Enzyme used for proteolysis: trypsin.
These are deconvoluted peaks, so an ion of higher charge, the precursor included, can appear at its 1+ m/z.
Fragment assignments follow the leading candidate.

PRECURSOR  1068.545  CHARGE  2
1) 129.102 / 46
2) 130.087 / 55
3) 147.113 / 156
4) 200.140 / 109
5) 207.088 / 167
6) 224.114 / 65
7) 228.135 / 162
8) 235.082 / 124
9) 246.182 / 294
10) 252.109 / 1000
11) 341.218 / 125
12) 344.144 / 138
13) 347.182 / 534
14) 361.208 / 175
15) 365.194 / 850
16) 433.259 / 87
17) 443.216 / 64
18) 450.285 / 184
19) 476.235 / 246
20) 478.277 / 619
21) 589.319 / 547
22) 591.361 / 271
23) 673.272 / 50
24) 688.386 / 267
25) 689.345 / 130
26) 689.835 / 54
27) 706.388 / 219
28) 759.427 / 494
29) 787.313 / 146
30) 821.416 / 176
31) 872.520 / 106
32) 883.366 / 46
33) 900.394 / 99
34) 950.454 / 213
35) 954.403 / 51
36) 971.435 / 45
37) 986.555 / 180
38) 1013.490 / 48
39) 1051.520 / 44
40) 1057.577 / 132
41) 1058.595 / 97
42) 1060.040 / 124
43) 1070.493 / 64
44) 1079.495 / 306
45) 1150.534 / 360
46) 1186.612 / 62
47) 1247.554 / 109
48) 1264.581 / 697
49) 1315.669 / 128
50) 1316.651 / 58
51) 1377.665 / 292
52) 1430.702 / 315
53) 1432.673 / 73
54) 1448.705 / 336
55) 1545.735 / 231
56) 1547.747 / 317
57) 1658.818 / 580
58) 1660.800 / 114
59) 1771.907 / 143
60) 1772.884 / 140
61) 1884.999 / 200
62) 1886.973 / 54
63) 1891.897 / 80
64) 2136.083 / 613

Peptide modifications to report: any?
No, none to report.

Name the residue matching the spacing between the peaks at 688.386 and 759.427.
Gap of 71.041 observed, consistent with residue mass 71.037 for alanine (A).

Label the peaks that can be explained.
m/z 147.11: y1 +K
m/z 246.18: y2 +V
m/z 361.21: y3 +D
m/z 476.24: y4 +D
m/z 589.32: y5 +L
m/z 688.39: y6 +V
m/z 759.43: y7 +A
m/z 872.52: y8 +I
m/z 986.56: y9 +N
m/z 1057.58: y10 +A
m/z 1186.61: y11 +E
m/z 1315.67: y12 +E
m/z 1430.70: y13 +D
m/z 1545.74: y14 +D
m/z 1658.82: y15 +L
m/z 1771.91: y16 +I
m/z 1885.00: y17 +L
m/z 252.11: b2 +HN
m/z 365.19: b3 +L
m/z 478.28: b4 +I
m/z 591.36: b5 +L
m/z 706.39: b6 +D
m/z 821.42: b7 +D
m/z 950.45: b8 +E
m/z 1079.50: b9 +E
m/z 1150.53: b10 +A
m/z 1264.58: b11 +N
m/z 1377.67: b12 +I
m/z 689.35: b12²⁺
m/z 1448.71: b13 +A
m/z 1547.75: b14 +V
m/z 129.10: y1-H2O
m/z 130.09: y1-NH3
m/z 235.08: b2-NH3
m/z 347.18: b3-H2O
m/z 1247.55: b11-NH3
m/z 224.11: a2
m/z 450.29: a4
m/z 1060.04: p-NH3²⁺
m/z 2136.08: p
m/z 200.14: internal-NL-CO
m/z 228.14: internal-NL
m/z 341.22: internal-NLI
m/z 344.14: internal-LDD
m/z 443.22: internal-VLDD

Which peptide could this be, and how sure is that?
HNLILDDEEANIAVLDDVK - firm

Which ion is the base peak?
The signal at m/z 252.109 is annotated b2: the first 2 residues (HN), charge 1+.

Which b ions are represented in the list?
b2, b3, b4, b5, b6, b7, b8, b9, b10, b11, b12, b13 and b14.

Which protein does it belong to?
Phosphotriesterase-related protein (LOC113498045, A0A7E5VZM3, Trichoplusia ni), residues 66 to 84.